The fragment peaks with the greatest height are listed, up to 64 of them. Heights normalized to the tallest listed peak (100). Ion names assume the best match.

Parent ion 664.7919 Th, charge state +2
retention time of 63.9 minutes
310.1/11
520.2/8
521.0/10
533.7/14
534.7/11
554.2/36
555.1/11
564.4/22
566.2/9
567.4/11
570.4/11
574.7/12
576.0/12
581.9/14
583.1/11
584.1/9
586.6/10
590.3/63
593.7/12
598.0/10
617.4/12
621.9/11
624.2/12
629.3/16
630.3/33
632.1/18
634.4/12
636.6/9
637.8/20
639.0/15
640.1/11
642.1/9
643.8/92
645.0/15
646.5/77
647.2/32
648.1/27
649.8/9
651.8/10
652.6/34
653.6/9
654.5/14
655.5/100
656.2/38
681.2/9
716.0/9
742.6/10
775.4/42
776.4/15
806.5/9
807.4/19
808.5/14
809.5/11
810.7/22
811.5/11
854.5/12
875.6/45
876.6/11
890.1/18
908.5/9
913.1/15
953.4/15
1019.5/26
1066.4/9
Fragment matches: 310.1 -> y2, 554.2 -> y4, 953.4 -> y7, 1066.4 -> y8, 775.4 -> b6, 1019.5 -> b8, 590.3 -> b9++, 629.3 -> b5-NH3, 854.5 -> b7-H2O, 655.5 -> prec-H2O++, 555.1 -> y4 13C, 776.4 -> b6 13C
Best hit: FDINREPFC[+57.0215]M
Estimated confidence: high, 99%
Also possible: none found
Mods: carbamidomethylation on C9
Mass error: +0.2 ppm
Intensity explained: 28%
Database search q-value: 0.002

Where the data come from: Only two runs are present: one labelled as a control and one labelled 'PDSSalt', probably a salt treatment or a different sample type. The peptides come from proteins digested with trypsin. MS2 fragmentation method: CID. Fragments were measured at unit resolution, so match them within 0.5 m/z.